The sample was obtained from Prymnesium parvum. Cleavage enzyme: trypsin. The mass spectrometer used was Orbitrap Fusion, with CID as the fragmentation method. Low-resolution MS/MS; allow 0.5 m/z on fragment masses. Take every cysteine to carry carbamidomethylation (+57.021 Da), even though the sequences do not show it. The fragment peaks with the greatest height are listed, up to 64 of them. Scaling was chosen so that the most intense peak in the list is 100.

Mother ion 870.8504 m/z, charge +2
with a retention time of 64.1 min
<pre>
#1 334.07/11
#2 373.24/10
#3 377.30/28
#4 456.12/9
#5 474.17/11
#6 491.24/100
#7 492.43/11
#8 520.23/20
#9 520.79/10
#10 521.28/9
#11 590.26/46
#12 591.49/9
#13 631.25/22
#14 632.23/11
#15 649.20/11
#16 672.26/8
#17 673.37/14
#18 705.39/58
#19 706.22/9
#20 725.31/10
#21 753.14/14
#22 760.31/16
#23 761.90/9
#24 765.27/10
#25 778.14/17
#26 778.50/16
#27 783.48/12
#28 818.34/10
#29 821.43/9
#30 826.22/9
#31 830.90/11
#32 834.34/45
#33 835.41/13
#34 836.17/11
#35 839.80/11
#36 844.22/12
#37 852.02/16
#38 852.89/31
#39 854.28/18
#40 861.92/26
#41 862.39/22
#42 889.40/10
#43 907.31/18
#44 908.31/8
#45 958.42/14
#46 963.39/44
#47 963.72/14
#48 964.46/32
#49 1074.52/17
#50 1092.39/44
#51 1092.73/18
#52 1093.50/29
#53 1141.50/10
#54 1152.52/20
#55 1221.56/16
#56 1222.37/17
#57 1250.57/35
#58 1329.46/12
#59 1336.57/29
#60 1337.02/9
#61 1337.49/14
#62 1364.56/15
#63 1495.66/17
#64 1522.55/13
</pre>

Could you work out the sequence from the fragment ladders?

The precursor ion (m/z 870.8504, charge 2+) has a neutral mass of 1739.686 Da.

Series: y; read from: C-terminus; start: water plus a proton (19.018):
y? 377.30: +358.28 = a gap that this step does not resolve
y? 491.24: +113.94 = N
y? 590.26: +99.02 = V
y? 705.39: +115.13 = D
y? 834.34: +128.95 = E
y? 963.39: +129.05 = E
y? 1092.39: +129.00 = E
y? 1221.56: +129.17 = E
y? 1336.57: +115.01 = D
y? 1522.55: +185.98 = a gap that fits W, or A + D, or E + G, or S + V (order open)
MH+ minus the last y ion: 218.14 = a gap that fits A + F, or A + M(+15.99), or M + S (order open)

b ladder (N-terminus first), start = proton (1.007):
b? 334.07: +333.06 = a gap that fits F + W, or M(+15.99) + W (order open)
b? 520.23: +186.16 = a gap that fits W, or A + D, or E + G, or S + V (order open)
b? 649.20: +128.97 = E
b? 778.14: +128.94 = E
b? 907.31: +129.17 = E
b? 1250.57: +343.26 = a gap that this step does not resolve
b? 1364.56: +113.99 = N
b? 1495.66: +131.10 = M
Remainder from the last b ion to MH+ minus water: 227.02 = a gap that fits A + R, or K/Q + V, or L/I + N (order open)

Between the cleavages of b 334.07 and y 1522.55, by the precursor mass: 114.92 = D
Between the cleavages of b 334.07 and y 1336.57, by the precursor mass: 71.06 = A

Putting the steps together: [gap 218.14]DADEEEEDVNM[gap 227.02]. This is not a full sequence.

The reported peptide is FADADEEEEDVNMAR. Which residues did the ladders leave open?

FA accounts for the 218.14 gap (calc. 218.106).
AR accounts for the 227.02 gap (calc. 227.138).
Total: 1739.694 Da calculated, 1739.686 Da from the precursor.

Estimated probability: 99%
Explained peaks:
377.30: y3
491.24: y4
590.26: y5
705.39: y6
834.34: y7
963.39: y8
1092.39: y9
1221.56: y10
1336.57: y11
1522.55: y13
761.90: y13++
334.07: b3
520.23: b5
649.20: b6
778.14: b7
907.31: b8
1250.57: b11
1364.56: b12
1495.66: b13
474.17: y4-NH3
1074.52: y9-H2O
631.25: b6-H2O
760.31: b7-H2O
889.40: b8-H2O
861.92: prec-H2O++
492.43: y4 iso1
632.23: b6-H2O iso1
706.22: y6 iso1
835.41: y7 iso1
908.31: b8 iso1